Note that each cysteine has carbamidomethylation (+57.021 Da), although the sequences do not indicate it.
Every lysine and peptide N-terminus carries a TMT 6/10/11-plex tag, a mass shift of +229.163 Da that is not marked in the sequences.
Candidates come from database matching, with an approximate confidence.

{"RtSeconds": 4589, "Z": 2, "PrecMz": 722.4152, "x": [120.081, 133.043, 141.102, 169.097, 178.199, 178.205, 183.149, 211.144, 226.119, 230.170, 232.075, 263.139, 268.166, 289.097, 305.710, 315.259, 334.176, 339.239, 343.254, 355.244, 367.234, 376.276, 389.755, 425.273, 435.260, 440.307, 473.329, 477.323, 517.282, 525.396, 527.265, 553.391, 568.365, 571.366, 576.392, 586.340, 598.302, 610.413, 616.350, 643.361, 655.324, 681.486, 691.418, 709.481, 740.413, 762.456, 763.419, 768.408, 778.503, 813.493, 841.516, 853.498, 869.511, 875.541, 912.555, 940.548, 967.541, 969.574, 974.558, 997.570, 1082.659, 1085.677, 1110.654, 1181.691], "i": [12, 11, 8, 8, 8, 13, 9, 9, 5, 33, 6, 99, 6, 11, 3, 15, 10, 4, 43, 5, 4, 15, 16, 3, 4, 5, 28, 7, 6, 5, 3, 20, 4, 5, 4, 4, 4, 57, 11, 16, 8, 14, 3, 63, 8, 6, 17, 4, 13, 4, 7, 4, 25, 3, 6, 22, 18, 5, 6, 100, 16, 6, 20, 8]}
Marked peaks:
y2 263.139
y3 334.176
b1 343.254
b2 440.307
b3 553.391
b4 610.413
b5 709.481
b6 869.511
b7 940.548
b8 997.570
b9 1110.654
b10 1181.691
a1 315.259
a3 525.396
a5 681.486
a6 841.516
a7 912.555
a8 969.574
a9 1082.659
AP-CO internal 141.102
AP internal 169.097
PL-CO internal 183.149
PL internal 211.144
CA internal 232.075
PLG internal 268.166
CAG internal 289.097
PLGV internal 367.234
PLGVC internal 527.265
PLGVCA internal 598.302
F immonium 120.081
C(cam) immonium 133.043
intact tag 230.170
Peptide call: LPLGVCAGIAPF
Estimated probability: 99%
Mods: only the fixed ones | Formula: C65[13C]4H111N14[15N]O16S | Precursor mass error: -0.0 ppm | Backbone bonds with an ion: 10 of 11 | Organism: Mus musculus | Termini: one end was not made by the enzyme | Order not shown by the fragments: P11-F12

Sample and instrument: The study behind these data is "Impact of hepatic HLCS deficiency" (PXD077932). The sample comes from Mus musculus. Conditions of this sample: run type: fraction series; material: liver; genotype: Hlcs floxed; time: 24 h fasted; tmt mix: eGFP-injected control and iCre-injected Hlcs liver knockout; fraction: 12. Protein digestion was performed with trypsin. Data were collected with HCD fragmentation on Orbitrap Fusion Lumos.